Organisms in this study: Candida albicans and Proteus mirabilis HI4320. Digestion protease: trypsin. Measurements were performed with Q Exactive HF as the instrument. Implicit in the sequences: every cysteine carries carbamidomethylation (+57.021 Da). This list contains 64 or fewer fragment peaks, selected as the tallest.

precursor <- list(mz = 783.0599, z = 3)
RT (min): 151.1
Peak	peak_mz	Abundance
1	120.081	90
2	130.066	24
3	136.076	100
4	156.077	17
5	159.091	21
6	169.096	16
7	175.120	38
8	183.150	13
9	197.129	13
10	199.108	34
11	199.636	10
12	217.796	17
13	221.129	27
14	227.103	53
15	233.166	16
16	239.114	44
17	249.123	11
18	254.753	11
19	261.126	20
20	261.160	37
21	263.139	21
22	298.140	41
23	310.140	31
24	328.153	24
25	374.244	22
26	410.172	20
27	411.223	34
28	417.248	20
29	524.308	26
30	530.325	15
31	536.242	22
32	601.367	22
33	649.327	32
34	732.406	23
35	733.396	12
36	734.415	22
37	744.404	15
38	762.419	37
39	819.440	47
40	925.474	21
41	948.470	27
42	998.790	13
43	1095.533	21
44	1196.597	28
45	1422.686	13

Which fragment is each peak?
120.081	immonium F
136.076	immonium Y
169.096	PA internal
175.120	y1
199.108	PE-CO internal
221.129	TF-CO internal
227.103	PE internal
239.114	b2
249.123	TF internal
298.140	PAE internal
310.140	PET-H2O internal
328.153	PET internal
411.223	PAEL internal
417.248	y3
524.308	PAELL internal
530.325	y4
536.242	b5
601.367	y5
649.327	b6
732.406	y6
734.415	a7
744.404	b7-H2O
762.419	b7
819.440	y7
925.474	b8
948.470	y8
1095.533	y9
1196.597	y10
1422.686	y12

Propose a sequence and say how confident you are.
THPAELLYPETFESMALIER, 0.99

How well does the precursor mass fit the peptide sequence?
m/z calculated: 783.0595. Resulting error: +0.5 ppm.